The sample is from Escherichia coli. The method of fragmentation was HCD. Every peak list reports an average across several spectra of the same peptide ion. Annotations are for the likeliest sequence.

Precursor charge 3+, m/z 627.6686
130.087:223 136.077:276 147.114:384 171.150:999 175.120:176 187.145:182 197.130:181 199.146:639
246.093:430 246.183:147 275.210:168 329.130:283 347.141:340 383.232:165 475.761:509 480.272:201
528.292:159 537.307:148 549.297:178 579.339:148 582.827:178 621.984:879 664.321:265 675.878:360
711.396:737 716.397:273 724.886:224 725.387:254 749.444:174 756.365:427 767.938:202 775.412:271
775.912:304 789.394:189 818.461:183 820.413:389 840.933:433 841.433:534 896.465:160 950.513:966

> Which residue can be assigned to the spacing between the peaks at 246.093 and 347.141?
For a gap of 101.048, the match is threonine (T), with residue mass 101.048.

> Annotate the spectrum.
ion	m/z
y1	175.120
y4	480.272
y5	579.339
y6	716.397
y8	950.513
y8 2+	475.761
y10 2+	582.827
y12 2+	675.878
y13 2+	711.396
y14 2+	767.938
y15 2+	818.461
b2	246.093
b3	347.141
b3-H2O	329.130

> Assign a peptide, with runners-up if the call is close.
MNTIASVTLPHHVHAPR (99%)

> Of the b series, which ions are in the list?
b2 and b3.

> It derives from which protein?
Uncharacterized oxidoreductase YeiQ (yeiQ, P33029), residues 1 to 17.

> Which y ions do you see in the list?
y1, y4, y5, y6, y8, y10, y12, y13, y14 and y15.

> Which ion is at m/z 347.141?
The signal at m/z 347.141 corresponds to b3, namely the first 3 residues (MNT), charge 1+.